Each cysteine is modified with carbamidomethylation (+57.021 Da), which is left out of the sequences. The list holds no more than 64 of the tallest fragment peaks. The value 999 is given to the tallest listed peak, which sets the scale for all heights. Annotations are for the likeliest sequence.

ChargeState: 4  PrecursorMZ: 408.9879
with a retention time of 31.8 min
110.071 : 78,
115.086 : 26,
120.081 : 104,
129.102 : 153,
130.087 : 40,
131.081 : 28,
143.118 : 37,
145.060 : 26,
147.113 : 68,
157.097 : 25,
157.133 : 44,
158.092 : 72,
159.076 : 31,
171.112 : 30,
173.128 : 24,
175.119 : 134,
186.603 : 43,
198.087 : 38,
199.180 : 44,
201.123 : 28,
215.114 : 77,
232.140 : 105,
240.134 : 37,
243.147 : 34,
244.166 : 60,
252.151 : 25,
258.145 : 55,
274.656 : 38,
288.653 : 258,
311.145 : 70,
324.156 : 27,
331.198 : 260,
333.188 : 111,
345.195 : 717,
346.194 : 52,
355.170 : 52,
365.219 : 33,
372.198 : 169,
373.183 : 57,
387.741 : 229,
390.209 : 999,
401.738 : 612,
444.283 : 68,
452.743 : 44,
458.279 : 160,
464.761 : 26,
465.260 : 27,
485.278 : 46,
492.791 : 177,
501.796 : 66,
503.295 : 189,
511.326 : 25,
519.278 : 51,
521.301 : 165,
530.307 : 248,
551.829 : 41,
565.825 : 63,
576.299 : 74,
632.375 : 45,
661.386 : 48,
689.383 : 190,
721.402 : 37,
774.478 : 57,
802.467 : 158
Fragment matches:
m/z 175.119: y(1)
m/z 232.140: y(2)
m/z 333.188: y(3)
m/z 390.209: y(4)
m/z 503.295: y(5)
m/z 252.151: y(5)^2
m/z 519.278: b(4)
m/z 576.299: b(5)
m/z 288.653: b(5)^2
m/z 689.383: b(6)
m/z 345.195: b(6)^2
m/z 802.467: b(7)
m/z 401.738: b(7)^2
m/z 458.279: b(8)^2
m/z 501.796: b(9)^2
m/z 530.307: b(10)^2
m/z 565.825: b(11)^2
m/z 158.092: y(1)-NH3
m/z 215.114: y(2)-NH3
m/z 372.198: y(4)-H2O
m/z 373.183: y(4)-NH3
m/z 186.603: y(4)-H2O^2
m/z 485.278: y(5)-H2O
m/z 243.147: y(5)-H2O^2
m/z 492.791: b(9)-H2O^2
m/z 521.301: b(10)-H2O^2
m/z 721.402: b(15)-NH3^2
m/z 661.386: a(6)
m/z 774.478: a(7)
m/z 131.081: internal GT-CO
m/z 143.118: internal GL-CO
m/z 145.060: internal SG
m/z 159.076: internal GT
m/z 171.112: internal GL
m/z 173.128: internal LS-CO
m/z 201.123: internal LS
m/z 240.134: internal LSG-H2O
m/z 258.145: internal LSG
m/z 110.071: imm H
First choice: PRQHGLLLSGALGTGR (99%)
Mods: none
Elemental formula: C70H121N25O20
Order taken from the database: P1-H4

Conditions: Conditions of this sample: run type: standard. MS2 fragmentation method: HCD. The peptides are synthetic standards.